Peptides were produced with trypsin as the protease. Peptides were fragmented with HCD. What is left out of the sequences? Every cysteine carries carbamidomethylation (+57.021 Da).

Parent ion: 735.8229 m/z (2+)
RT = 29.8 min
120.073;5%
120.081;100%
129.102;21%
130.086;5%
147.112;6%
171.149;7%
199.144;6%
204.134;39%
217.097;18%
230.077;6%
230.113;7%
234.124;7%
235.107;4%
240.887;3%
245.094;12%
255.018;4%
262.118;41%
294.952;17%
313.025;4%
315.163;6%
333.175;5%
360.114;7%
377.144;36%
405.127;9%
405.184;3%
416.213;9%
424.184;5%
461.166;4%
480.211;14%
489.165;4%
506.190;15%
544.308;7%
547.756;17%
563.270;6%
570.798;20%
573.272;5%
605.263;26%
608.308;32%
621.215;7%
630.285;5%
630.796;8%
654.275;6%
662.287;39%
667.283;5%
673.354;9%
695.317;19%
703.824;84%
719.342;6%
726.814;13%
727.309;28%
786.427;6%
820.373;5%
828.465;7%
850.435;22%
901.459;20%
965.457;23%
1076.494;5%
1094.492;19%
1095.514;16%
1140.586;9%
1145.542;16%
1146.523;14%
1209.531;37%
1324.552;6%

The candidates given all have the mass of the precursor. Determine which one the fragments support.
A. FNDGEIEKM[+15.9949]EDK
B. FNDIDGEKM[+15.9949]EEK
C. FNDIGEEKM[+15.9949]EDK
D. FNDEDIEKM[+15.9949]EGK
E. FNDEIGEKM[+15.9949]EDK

Result: D, FNDEDIEKM[+15.9949]EGK.

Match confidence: very high, 99%
Fragment assignments:
- Imm-F, 120.081
- y(1)-H2O, 129.102
- y(1)-NH3, 130.086
- y(1), 147.112
- y(2), 204.134
- internal ND, 230.077
- a(2), 234.124
- b(2)-NH3, 245.094
- b(2), 262.118
- y(3)-H2O, 315.163
- y(3), 333.175
- b(3)-NH3, 360.114
- b(3), 377.144
- y(4)-CH4SO, 416.213
- y(4), 480.211
- b(4)-NH3, 489.165
- b(4), 506.190
- y(5)-CH4SO, 544.308
- y(9)++, 547.756
- y(10)-CH4SO++, 573.272
- y(10)++, 605.263
- y(5), 608.308
- b(5), 621.215
- y(11)-CH4SO++, 630.285
- y(11)++, 662.287
- y(6)-CH4SO, 673.354
- precursor-CH4SO++, 703.824
- y(6)-H2O, 719.342
- precursor-H2O++, 726.814
- precursor-NH3++, 727.309
- y(7), 850.435
- y(8)-CH4SO, 901.459
- y(8), 965.457
- y(9)-H2O, 1076.494
- y(9), 1094.492
- y(10), 1209.531
- b(11), 1324.552